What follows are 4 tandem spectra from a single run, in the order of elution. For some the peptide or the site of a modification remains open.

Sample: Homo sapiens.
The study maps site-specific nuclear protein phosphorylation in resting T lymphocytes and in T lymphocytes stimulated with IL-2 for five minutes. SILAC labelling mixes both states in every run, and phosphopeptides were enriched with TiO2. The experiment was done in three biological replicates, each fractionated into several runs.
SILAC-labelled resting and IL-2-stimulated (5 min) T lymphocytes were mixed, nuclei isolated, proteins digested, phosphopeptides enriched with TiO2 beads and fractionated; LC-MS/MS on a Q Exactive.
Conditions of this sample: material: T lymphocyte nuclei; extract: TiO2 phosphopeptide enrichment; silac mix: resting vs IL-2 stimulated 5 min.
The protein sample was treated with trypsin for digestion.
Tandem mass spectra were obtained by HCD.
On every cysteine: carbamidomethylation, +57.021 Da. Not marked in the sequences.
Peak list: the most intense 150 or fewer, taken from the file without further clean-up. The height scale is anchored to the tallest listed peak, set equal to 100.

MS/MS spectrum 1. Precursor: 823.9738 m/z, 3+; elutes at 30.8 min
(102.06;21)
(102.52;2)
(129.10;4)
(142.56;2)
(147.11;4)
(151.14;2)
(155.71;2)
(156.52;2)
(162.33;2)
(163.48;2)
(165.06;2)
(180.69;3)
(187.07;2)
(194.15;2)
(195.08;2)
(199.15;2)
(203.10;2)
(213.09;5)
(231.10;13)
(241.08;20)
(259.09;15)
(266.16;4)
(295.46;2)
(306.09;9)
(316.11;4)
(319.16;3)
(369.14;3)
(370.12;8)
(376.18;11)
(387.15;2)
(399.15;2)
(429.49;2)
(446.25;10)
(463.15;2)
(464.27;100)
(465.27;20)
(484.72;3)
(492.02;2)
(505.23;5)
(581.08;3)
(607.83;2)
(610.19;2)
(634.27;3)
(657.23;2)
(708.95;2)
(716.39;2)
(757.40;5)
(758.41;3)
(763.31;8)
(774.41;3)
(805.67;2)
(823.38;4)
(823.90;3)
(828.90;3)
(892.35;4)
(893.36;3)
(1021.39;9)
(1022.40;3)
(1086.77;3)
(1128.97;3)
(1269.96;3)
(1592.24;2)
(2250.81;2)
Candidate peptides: {"TEGEEEQEEEEEEEEEEGGDK at M+1": "probable, 90%"}
Precursor neutral mass: 2468.900 Da (M+1 peak)
Annotation:
102.06,imm(E)
129.10,y1-H2O
147.11,y1
203.10,a2
213.09,b2-H2O
231.10,b2
316.11,internal-EGE
319.16,y3
369.14,internal-EEQ-H2O
376.18,y4
387.15,internal-EEQ
399.15,b4-H2O
505.23,y5
634.27,y6
763.31,y7
892.35,y8
893.36,y8 13C
1021.39,y9
1022.40,y9 13C

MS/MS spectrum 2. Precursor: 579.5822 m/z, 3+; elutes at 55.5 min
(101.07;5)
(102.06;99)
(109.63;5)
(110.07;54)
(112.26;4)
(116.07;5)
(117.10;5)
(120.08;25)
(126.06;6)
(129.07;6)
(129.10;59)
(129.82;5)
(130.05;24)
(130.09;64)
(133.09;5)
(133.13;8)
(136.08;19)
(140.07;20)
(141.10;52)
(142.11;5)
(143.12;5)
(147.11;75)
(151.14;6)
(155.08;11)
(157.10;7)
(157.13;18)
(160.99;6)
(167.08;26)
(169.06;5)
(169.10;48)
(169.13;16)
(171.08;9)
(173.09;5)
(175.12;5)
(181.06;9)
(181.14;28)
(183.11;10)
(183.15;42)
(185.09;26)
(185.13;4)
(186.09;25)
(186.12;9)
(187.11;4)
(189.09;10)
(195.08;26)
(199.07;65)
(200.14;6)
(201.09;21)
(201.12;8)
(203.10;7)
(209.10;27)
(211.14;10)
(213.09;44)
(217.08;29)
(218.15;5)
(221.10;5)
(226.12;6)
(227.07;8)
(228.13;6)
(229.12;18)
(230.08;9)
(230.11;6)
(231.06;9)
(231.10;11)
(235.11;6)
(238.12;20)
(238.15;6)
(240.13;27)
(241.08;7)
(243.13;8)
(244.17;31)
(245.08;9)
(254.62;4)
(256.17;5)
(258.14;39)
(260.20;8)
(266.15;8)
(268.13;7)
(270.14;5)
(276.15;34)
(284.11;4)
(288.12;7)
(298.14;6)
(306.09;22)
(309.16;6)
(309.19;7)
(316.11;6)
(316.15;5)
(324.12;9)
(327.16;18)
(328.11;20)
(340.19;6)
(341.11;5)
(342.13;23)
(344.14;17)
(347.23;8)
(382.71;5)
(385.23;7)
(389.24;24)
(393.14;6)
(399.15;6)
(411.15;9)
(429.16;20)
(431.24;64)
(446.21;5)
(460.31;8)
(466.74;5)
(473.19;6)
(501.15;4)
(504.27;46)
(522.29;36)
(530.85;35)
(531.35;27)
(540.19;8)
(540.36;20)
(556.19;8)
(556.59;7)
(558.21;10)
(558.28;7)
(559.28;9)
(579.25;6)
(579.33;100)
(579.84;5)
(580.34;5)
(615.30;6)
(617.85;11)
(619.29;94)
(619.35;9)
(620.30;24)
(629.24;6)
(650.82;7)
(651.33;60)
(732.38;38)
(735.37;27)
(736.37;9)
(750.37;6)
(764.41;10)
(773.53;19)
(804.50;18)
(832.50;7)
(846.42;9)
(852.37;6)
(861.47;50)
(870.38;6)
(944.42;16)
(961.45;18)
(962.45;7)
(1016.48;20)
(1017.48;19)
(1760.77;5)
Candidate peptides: {"ETESEAEDNLDDLEK": "confident, 99%"}
Precursor neutral mass: 1735.725 Da
Annotation:
102.06,a1
129.10,y1-H2O
130.09,y1-NH3
147.11,y1
203.10,a2
213.09,b2-H2O
231.10,b2
258.14,y2-H2O
276.15,y2
288.12,internal-SEA
316.11,internal-AED
342.13,b3-H2O
344.14,internal-LDD
389.24,y3
429.16,b4-H2O
504.27,y4
558.21,b5-H2O
619.29,y5
620.30,y5 13C
629.24,b6-H2O
732.38,y6
846.42,y7
944.42,y8-NH3
961.45,y8
962.45,y8 13C

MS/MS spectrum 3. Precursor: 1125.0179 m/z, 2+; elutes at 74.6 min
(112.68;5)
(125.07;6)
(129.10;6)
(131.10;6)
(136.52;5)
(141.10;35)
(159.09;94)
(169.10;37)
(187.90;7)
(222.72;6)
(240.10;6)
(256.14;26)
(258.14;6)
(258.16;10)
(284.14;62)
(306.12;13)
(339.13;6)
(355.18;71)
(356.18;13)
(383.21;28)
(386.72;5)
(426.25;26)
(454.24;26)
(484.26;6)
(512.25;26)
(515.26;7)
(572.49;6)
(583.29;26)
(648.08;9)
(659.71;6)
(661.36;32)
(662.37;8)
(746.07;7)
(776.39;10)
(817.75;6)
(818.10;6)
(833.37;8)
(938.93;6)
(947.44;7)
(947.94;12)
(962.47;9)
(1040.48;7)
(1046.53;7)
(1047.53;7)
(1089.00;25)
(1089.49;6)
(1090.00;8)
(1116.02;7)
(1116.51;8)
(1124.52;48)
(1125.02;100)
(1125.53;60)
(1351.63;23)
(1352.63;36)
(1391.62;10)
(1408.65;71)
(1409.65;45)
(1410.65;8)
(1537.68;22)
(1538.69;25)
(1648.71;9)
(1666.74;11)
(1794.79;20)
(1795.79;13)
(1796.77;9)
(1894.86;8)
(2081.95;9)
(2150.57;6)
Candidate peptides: {"APWVEQEGPEYWDRETQK at M+1": "probable, 90%"}
Precursor neutral mass: 2248.021 Da (M+1 peak)
Annotation:
129.10,y1-H2O
141.10,a2
159.09,imm(W)
169.10,b2
256.14,internal-PW-CO
258.14,y2-NH3
284.14,internal-PW
355.18,b3
356.18,b3 13C
383.21,internal-PWV
426.25,a4
454.24,b4
512.25,internal-PWVE
515.26,internal-RETQ
583.29,b5
661.36,y5
662.37,y5 13C
776.39,y6
833.37,y13++
938.93,y15-NH3++
947.44,y15++
947.94,y15++ 13C
962.47,y7
1040.48,y16++
1089.00,y17++
1089.49,y17++ 13C
1090.00,y17++ 13C2
1124.52,p++
1125.02,p++ 13C
1125.53,p++ 13C2
1351.63,y10
1352.63,y10 13C
1391.62,y11-NH3
1408.65,y11
1409.65,y11 13C
1410.65,y11 13C2
1537.68,y12
1538.69,y12 13C
1648.71,y13-NH3
1794.79,y14
1795.79,y14 13C

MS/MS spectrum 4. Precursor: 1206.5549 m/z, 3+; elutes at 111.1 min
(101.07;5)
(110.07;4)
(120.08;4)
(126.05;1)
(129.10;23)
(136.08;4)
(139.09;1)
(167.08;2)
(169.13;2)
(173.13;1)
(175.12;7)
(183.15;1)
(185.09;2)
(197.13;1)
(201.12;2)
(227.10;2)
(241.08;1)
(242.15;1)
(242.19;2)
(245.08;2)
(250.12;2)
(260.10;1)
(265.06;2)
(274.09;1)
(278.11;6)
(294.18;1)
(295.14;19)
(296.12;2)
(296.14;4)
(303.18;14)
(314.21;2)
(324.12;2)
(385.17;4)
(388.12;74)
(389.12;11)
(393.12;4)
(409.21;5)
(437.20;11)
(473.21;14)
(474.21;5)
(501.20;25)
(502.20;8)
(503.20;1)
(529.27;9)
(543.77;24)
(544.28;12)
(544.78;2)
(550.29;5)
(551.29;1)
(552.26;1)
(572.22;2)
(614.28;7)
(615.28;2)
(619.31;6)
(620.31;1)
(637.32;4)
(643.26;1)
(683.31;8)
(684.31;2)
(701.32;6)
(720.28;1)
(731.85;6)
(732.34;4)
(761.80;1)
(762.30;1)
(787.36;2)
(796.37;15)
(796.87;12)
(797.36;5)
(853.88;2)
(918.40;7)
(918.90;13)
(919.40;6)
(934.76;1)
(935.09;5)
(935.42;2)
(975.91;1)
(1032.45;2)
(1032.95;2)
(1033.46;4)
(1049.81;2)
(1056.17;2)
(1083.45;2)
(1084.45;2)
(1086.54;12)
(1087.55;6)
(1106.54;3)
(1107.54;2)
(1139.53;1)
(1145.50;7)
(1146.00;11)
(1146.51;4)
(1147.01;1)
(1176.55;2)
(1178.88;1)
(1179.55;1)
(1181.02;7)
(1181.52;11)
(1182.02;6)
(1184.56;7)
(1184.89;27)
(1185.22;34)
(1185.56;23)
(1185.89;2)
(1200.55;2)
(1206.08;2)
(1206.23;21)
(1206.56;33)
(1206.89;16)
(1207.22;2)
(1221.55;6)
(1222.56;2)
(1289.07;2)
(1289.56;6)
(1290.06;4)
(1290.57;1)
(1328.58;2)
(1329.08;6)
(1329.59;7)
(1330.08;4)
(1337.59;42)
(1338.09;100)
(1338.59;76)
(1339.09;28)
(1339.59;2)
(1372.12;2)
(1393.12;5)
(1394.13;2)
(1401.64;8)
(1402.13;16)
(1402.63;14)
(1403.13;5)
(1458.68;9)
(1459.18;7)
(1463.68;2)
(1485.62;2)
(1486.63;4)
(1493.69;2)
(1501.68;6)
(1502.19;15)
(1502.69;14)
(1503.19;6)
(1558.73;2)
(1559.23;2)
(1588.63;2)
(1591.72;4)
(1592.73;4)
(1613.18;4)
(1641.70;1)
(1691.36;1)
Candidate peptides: {"Q[+0.9840]EMLLSLKPSEAPELDEDEGFGDWSQRPEQR": "possible, 45%", "QEMLLSLKPSEAPELDEDEGFGDWSQRPEQR at M+1": "possible, 45%"}
Precursor neutral mass: 3616.643 Da
Annotation for the first candidate:
101.07,imm(Q)
120.08,imm(F)
175.12,y1
241.08,b2-H2O
303.18,y2
314.21,internal-LLS
385.17,internal-PSEA
529.27,y4
543.77,y8++
544.28,y8++ 13C
544.78,y8++ 13C2
731.85,y12++
732.34,y12++ 13C
787.36,y13-H2O++
796.37,y13++
796.87,y13++ 13C
797.36,y13++ 13C2
853.88,y14++
918.40,y15++
918.90,y15++ 13C
919.40,y15++ 13C2
975.91,y16++
1032.45,y17++
1032.95,y17++ 13C
1086.54,y8
1087.55,y8 13C
1145.50,y19++
1146.00,y19++ 13C
1146.51,y19++ 13C2
1147.01,y19++ 13C3
1181.02,y20++
1181.52,y20++ 13C
1182.02,y20++ 13C2
1200.55,p-H2O+++
1206.56,p+++
1206.89,p+++ 13C
1207.22,p+++ 13C2
1289.07,y22++
1289.56,y22++ 13C
1290.06,y22++ 13C2
1290.57,y22++ 13C3
1328.58,y23-H2O++
1329.08,y23-NH3++
1329.59,y23-NH3++ 13C
1337.59,y23++
1338.09,y23++ 13C
1338.59,y23++ 13C2
1339.09,y23++ 13C3
1393.12,y24-NH3++
1401.64,y24++
1402.13,y24++ 13C
1402.63,y24++ 13C2
1403.13,y24++ 13C3
1501.68,y26++
1502.19,y26++ 13C
1502.69,y26++ 13C2
1503.19,y26++ 13C3
1591.72,y13
1592.73,y13 13C